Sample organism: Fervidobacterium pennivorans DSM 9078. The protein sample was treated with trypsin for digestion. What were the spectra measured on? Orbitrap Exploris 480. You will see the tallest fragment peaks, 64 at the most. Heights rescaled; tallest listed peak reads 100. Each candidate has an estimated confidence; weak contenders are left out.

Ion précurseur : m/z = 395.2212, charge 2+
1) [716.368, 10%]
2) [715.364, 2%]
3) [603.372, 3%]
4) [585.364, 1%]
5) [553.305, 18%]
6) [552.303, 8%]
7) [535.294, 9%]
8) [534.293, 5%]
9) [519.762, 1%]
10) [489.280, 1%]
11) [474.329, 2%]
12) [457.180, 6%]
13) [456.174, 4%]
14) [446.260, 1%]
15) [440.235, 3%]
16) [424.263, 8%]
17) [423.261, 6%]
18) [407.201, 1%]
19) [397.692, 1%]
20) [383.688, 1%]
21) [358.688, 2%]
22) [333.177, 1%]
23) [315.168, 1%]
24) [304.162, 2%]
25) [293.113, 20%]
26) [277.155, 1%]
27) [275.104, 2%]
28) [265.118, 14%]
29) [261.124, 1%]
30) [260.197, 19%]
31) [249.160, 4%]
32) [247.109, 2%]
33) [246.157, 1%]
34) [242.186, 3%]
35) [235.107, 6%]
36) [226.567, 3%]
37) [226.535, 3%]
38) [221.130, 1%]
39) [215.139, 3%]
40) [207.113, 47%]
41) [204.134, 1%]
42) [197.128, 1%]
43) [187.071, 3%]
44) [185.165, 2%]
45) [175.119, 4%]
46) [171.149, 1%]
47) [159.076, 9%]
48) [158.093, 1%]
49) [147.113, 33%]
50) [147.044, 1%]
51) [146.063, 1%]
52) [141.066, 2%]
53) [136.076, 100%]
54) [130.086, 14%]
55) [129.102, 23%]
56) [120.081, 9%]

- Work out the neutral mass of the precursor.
  Taking the proton mass 1.00728 off the m/z and then multiplying by 2 gives 788.428 Da.

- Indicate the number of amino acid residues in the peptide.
  7 amino acid residues.

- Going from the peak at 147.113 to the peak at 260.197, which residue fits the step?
  Gap: 113.084 | Match: leucine or isoleucine (L/I) | Residue mass: 113.084

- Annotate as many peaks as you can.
  129.102 -> y1-H2O; 130.086 -> y1-NH3; 147.113 -> y1; 159.076 -> a2; 187.071 -> b2; 242.186 -> y2-H2O; 260.197 -> y2; 474.329 -> y4; 585.364 -> y5-H2O; 603.372 -> y5

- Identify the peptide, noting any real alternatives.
  DAETIIK (0.90)

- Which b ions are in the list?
  b2.